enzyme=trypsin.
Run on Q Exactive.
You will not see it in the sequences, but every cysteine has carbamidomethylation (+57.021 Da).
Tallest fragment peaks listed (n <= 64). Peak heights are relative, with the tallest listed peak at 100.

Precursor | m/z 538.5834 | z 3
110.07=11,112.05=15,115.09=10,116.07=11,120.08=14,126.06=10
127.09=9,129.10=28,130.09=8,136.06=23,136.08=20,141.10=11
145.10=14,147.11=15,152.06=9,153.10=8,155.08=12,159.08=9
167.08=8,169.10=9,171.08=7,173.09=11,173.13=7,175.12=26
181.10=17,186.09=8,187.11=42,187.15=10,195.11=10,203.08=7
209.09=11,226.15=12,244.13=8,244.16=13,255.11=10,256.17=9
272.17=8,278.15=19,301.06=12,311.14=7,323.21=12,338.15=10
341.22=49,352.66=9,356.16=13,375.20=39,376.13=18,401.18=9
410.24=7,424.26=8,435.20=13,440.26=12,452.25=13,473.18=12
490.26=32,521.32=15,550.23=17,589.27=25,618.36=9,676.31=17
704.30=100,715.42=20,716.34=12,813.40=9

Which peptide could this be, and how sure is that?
{"DYRDPGPPPPT(+79.97)PPK": "very strong"}

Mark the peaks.
129.10 = y1-18, 130.09 = y1-17, 136.08 = Y immonium, 147.11 = y1, 226.15 = y2-18, 244.16 = y2, 323.21 = y3-18, 341.22 = y3, 352.66 = b6(2+), 376.13 = int PPT(+79.97), 401.18 = b7(2+), 424.26 = y4-98, 435.20 = b3, 473.18 = int PPPT(+79.97), 521.32 = y5-98, 550.23 = b4, 618.36 = y6-98, 676.31 = a6, 704.30 = b6, 715.42 = y7-98, 716.34 = y6, 813.40 = y7

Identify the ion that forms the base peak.
Ion: b6. m/z: 704.30. Corresponds to the first 6 residues (DYRDPG), charge 1+.

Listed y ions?
y1, y2, y3, y6 and y7.

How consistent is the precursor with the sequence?
A theoretical m/z of 538.5835 puts the error at -0.2 ppm.

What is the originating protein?
1-phosphatidylinositol-4-phosphate 5-kinase (mss4, Q7S575), residues 922 to 935.